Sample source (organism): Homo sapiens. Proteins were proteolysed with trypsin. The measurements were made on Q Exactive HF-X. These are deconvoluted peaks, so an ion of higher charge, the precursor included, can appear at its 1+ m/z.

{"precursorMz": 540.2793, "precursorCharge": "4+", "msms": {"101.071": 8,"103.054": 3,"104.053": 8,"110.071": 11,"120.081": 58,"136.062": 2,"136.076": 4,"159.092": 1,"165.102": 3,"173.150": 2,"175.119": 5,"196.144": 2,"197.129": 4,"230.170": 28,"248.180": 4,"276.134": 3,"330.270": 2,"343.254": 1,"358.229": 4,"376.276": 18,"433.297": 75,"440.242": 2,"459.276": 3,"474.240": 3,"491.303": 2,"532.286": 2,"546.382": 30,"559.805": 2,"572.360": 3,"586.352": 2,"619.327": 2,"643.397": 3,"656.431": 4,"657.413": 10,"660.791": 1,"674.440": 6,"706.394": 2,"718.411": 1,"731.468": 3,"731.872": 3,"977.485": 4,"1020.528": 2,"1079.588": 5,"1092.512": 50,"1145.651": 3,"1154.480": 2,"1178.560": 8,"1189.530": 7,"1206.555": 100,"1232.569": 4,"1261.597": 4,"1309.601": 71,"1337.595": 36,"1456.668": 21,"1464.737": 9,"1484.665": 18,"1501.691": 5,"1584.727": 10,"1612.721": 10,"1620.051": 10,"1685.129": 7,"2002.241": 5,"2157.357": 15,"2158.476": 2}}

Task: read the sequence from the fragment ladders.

The precursor ion (m/z 540.2793, charge 4+) has a neutral mass of 2157.088 Da.

The y-ion series, read from the C-terminus, with a start of 19.018 (water plus a proton):
y1 376.276: +357.258 = K(+229.16)
y2 433.297: +57.021 = G
y3 546.382: +113.085 = L/I
y4 674.440: +128.058 = Q
Final y -> MH+: 1483.66 = a gap that this step does not resolve

b series (read from the N-terminus; start 1.007, a proton):
b1 358.229: +357.222 = Q with the terminal +229.16
b ion 619.327: +261.098 = a gap that may be C(+57.02) + T, or F + N, or M(+15.99) + N (this step gives no order)
b ion 977.485: +358.158 = a gap that this step does not resolve
b ion 1092.512: +115.027 = D
b ion 1206.555: +114.043 = N
b ion 1337.595: +131.040 = M
b ion 1484.665: +147.070 = F
b ion 1612.721: +128.056 = Q
Step from the final b ion to the whole peptide (MH+ - H2O): 527.36 = a gap that this step does not resolve

Result: [TMT6plex]-Q[261.098 Da][358.158 Da]DNMFQLGK[TMT6plex], incomplete where a mass is shown. L is written for L/I.

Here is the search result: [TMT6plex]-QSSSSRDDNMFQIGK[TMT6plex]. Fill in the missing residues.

261.098 Da is SSS, whose residues add up to 261.096.
358.158 Da is SRD, whose residues add up to 358.160.
Total: 2157.089 Da calculated, 2157.088 Da from the precursor.

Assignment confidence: 99%
Explained peaks:
- 101.071: imm(Q)
- 104.053: imm(M)
- 120.081: imm(F)
- 230.170: cleaved tag
- 276.134: int. FQ
- 358.229: b1
- 376.276: y1
- 433.297: y2
- 546.382: y3
- 619.327: b4
- 656.431: y4-H2O
- 657.413: y4-NH3
- 660.791: b10-NH3++
- 674.440: y4
- 977.485: b7
- 1092.512: b8
- 1178.560: a9
- 1189.530: b9-NH3
- 1206.555: b9
- 1309.601: a10
- 1337.595: b10
- 1456.668: a11
- 1484.665: b11
- 1584.727: a12
- 1612.721: b12